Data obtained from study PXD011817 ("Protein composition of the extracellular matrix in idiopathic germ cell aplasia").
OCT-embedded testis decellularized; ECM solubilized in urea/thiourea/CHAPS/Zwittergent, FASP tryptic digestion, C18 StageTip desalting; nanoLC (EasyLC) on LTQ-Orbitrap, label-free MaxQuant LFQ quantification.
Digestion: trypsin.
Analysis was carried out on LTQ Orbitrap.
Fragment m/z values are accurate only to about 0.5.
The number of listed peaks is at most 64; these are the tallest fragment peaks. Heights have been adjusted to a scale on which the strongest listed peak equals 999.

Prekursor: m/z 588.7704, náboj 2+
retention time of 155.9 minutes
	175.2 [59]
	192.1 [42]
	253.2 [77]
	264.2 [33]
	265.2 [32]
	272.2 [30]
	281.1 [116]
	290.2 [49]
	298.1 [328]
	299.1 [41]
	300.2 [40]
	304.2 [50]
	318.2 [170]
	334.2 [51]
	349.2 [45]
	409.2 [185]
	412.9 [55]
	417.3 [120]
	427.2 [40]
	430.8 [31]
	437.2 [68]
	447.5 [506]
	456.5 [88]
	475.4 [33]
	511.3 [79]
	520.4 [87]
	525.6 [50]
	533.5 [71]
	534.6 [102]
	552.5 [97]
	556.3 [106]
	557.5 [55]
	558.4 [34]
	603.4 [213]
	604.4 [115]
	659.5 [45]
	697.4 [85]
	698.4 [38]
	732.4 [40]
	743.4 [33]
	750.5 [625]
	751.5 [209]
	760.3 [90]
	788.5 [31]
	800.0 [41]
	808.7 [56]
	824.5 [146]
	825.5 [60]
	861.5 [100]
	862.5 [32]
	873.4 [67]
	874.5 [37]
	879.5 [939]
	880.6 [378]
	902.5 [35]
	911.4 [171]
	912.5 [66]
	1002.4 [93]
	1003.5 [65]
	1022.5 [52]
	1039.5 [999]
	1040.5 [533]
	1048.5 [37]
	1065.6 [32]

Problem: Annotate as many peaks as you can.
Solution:
m/z 175.2: y1
m/z 304.2: y2
m/z 417.3: y3
m/z 603.4: y4
m/z 750.5: y5
m/z 879.5: y6
m/z 1039.5: y7
m/z 520.4: y7++
m/z 298.1: b2
m/z 427.2: b3
m/z 760.3: b5
m/z 873.4: b6
m/z 1002.4: b7
m/z 861.5: y6-H2O
m/z 1022.5: y7-NH3
m/z 281.1: b2-NH3
m/z 409.2: b3-H2O
m/z 556.3: b4-H2O
m/z 751.5: y5 iso1
m/z 874.5: b6 iso1
m/z 880.6: y6 iso1
m/z 1003.5: b7 iso1
m/z 1040.5: y7 iso1

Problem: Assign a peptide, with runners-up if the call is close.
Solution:
  HC(+57.02)EFWLER - 0.99

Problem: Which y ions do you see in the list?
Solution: y1, y2, y3, y4, y5, y6 and y7.

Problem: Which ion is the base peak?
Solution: The signal at m/z 1039.5 corresponds to y7, namely the last 7 residues (CEFWLER), charge 1+.

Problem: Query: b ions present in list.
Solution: b2, b3, b5, b6 and b7.